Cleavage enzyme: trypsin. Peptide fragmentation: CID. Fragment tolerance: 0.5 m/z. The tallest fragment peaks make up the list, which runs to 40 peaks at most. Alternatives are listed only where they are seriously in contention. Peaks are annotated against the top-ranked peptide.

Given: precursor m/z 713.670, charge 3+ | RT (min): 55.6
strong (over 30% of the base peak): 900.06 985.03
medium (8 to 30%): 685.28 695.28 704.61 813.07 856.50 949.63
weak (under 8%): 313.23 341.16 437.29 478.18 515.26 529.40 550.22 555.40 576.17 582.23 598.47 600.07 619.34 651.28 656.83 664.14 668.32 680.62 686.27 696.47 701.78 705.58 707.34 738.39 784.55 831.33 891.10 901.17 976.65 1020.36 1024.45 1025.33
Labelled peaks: 313.23 a4; 341.16 b4; 478.18 y4; 515.26 b6; 555.40 y10^2; 576.17 y5-NH3; 738.39 b15^2; 813.07 y15^2; 856.50 y16^2; 900.06 y17^2; 949.63 y18^2; 985.03 y19^2
Best candidate: VAAVSSGDDEVGKM(+15.99)IADAMEK
Confidence: secure, 98%
Not ruled out: none in contention
Chemical formula: C87H147N23O35S2 | Intensity explained: 64% | Bonds covered: 8 of 20 | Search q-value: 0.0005 | Observed mass: 2137.988 Da